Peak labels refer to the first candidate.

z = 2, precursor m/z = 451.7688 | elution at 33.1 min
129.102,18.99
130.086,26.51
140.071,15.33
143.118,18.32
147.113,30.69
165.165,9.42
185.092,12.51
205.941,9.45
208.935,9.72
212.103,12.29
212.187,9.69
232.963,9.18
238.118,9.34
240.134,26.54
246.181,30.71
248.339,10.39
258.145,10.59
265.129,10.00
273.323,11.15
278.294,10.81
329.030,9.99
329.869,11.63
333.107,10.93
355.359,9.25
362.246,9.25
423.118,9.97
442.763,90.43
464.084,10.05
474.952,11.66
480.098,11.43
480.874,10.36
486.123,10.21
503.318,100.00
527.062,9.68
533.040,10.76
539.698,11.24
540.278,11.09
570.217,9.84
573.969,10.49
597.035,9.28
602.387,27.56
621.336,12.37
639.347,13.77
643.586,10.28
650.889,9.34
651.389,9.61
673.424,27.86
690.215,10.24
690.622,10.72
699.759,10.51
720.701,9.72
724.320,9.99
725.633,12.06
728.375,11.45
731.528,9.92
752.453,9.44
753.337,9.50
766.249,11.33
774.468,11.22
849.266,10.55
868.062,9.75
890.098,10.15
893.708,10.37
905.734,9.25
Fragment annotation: 147.113 is y1 +K, 246.181 is y2 +V, 503.318 is y5 +GTV, 602.387 is y6 +V, 673.424 is y7 +A, 774.468 is y8 +T, 129.102 is y1-H2O, 130.086 is y1-NH3, 212.103 is b2-H2O, 540.278 is b6-H2O, 639.347 is b7-H2O, 442.763 is precursor-H2O^2, 240.134 is internal-VGT-H2O, 258.145 is internal-VGT
Putative peptide: QTAVGTVVK (confidence 0.99)
Modifications: none
Formula: C39H71N11O13
Share of listed intensity explained: 45%
Cleavages seen: 6 of 8
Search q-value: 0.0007
From protein: Protein BCCIP homolog (CHLRE_03g200991v5, A0A2K3DZK3)
Species: Chlamydomonas reinhardtii
Measured neutral mass: 901.523 Da
Residues the ladder does not order: G5-V7

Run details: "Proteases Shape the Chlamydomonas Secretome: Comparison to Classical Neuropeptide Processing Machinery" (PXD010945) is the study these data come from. Sample source (organism): Chlamydomonas reinhardtii. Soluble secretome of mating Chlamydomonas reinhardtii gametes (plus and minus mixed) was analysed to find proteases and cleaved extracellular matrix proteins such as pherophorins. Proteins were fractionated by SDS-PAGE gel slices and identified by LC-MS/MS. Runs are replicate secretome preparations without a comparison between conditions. Sample details: material: soluble secretome of mating gametes; extract: SDS-PAGE gel slice, tryptic digest. enzyme=trypsin. MS used: Orbitrap Fusion.